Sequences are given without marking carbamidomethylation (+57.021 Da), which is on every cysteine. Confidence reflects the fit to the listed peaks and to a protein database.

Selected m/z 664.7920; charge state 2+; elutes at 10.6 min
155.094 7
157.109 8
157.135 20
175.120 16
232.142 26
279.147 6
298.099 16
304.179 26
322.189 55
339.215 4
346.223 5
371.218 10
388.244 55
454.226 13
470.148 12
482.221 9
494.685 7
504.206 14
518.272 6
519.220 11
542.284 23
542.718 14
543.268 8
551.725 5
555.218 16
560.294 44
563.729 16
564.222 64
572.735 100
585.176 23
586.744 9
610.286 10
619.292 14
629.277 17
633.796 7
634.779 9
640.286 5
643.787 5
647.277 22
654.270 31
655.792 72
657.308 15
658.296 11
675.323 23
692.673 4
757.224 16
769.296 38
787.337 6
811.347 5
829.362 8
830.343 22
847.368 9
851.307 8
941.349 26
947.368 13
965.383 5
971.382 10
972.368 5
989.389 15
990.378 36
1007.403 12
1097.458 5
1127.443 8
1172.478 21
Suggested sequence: AIHCGDDGDRGR
Conf.: very high, 99%
Alternatives: nothing close
PTMs: only the fixed ones
Molecular formula: C50H81N21O20S
Calculated monoisotopic mass: 1327.5687 Da
Precursor mass error: +0.5 ppm
Explained intensity: 76%
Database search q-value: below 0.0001
Protein match: Uncharacterized protein LOC113496134 (LOC113496134, A0A7E5VRY9)
Location: 609-620
Organism: Trichoplusia ni
Order not fixed by the main ion series: G5-D6, G8-D9
Fragment annotation: y1-H2O (157.11); a2 (157.14); y1 (175.12); y2 (232.14); internal HC (298.10); b3-H2O (304.18); b3 (322.19); y3-NH3 (371.22); y3 (388.24); a4 (454.23); internal HCGD (470.15); b4 (482.22); y9^2 (504.21); y5-H2O (542.28); y5-NH3 (543.27); y5 (560.29); y10-H2O^2 (563.73); y10-NH3^2 (564.22); y10^2 (572.74); y11^2 (629.28); b6 (654.27); precursor-H2O^2 (655.79); y6-H2O (657.31); y6-NH3 (658.30); y6 (675.32); b7 (769.30); y8-H2O (829.36); y8-NH3 (830.34); y8 (847.37); b9 (941.35); y9-H2O (989.39); y9-NH3 (990.38); y9 (1007.40); b10 (1097.46); y10-NH3 (1127.44)

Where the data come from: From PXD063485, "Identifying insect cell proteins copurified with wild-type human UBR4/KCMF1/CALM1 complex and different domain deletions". The sample comes from Trichoplusia ni. Conditions of this sample: strain: High Five cells; material: purified recombinant human UBR4/KCMF1/CALM1 complex with copurified insect proteins; extract: HisTrap affinity and size-exclusion purification. Enzyme used for proteolysis: trypsin. The mass spectrometer used was Orbitrap Exploris 480, with HCD as the fragmentation method.